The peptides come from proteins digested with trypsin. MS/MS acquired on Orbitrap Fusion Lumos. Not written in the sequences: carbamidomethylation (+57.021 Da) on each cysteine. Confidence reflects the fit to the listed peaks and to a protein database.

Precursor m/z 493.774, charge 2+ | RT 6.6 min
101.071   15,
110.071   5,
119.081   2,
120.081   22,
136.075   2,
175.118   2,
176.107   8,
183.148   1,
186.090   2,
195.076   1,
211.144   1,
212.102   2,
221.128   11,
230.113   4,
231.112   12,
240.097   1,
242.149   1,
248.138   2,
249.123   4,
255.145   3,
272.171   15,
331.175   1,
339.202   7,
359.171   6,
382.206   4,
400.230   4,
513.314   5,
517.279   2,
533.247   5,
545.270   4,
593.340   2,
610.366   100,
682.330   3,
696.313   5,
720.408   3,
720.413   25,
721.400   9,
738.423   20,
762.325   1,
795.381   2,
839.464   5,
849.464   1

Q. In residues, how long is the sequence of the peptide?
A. It contains 8 residues.

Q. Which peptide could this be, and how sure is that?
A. FTQPLQPR (confident)

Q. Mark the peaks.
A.
- y5, 610.366
- imm F, 120.081
- y6, 738.423
- y2, 272.171
- imm Q, 101.071
- b2-H2O, 231.112
- a2, 221.128
- y6-NH3, 721.400
- internal-QPL, 339.202
- b3-H2O, 359.171
- y7, 839.464
- y4, 513.314
- y3, 400.230
- b2, 249.123
- internal-TQ, 230.113
- y2-NH3, 255.145
- y1, 175.118
- y5-NH3, 593.340
- internal-TQ-H2O, 212.102
- internal-LQ, 242.149
- internal-PL-CO, 183.148
- internal-PL, 211.144

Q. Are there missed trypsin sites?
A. Count: 0.